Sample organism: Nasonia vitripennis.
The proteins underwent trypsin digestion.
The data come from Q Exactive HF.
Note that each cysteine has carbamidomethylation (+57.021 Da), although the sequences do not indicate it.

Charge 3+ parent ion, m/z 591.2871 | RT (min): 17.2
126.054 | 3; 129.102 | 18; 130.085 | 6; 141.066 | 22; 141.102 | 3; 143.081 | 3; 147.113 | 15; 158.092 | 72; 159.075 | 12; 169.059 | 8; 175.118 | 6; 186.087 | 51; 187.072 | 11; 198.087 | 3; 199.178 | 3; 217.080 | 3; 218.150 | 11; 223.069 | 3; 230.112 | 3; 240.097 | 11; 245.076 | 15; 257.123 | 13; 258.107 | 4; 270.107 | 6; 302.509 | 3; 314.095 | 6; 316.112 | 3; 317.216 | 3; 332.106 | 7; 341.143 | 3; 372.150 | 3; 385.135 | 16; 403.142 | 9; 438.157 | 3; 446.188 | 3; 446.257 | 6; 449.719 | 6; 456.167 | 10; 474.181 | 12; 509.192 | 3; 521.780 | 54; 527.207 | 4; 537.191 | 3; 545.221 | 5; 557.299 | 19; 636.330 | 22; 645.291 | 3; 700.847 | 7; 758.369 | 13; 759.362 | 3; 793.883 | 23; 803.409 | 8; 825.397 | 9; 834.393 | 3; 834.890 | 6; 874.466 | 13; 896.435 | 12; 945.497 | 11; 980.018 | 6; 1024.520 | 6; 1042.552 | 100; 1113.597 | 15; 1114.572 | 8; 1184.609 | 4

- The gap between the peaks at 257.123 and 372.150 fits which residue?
  The distance between the peaks is 115.027, which fits the residue mass of aspartate (D), 115.027.

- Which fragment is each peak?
  147.113 y1 | 218.150 y2 | 317.216 y3 | 446.257 y4 | 874.466 y8 | 945.497 y9 | 1042.552 y10 | 521.780 y10^2+ | 1113.597 y11 | 557.299 y11^2+ | 1184.609 y12 | 636.330 y13^2+ | 700.847 y14^2+ | 758.369 y15^2+ | 793.883 y16^2+ | 186.087 b2 | 257.123 b3 | 372.150 b4 | 129.102 y1-18 | 130.085 y1-17 | 169.059 b2-17 | 240.097 b3-17 | 158.092 a2 | 141.066 internal-SA-18 | 143.081 internal-AA | 159.075 internal-SA | 187.072 internal-AD | 217.080 internal-ES | 230.112 internal-SAA | 245.076 internal-DE | 258.107 internal-AAD | 314.095 internal-DES-18 | 316.112 internal-ADE | 332.106 internal-DES | 403.142 internal-ADES

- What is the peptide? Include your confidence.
  NAADESAAPAANKDEVAK
Estimated confidence: secure

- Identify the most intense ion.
  For m/z 1042.552, the assignment is y10: the last 10 residues (PAANKDEVAK), charge 1+.

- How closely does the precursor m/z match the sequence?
  The computed m/z is 591.2867; the error is therefore +0.6 ppm.

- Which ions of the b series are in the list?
  b2, b3 and b4.

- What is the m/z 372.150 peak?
  For m/z 372.150, the assignment is b4: the first 4 residues (NAAD), charge 1+.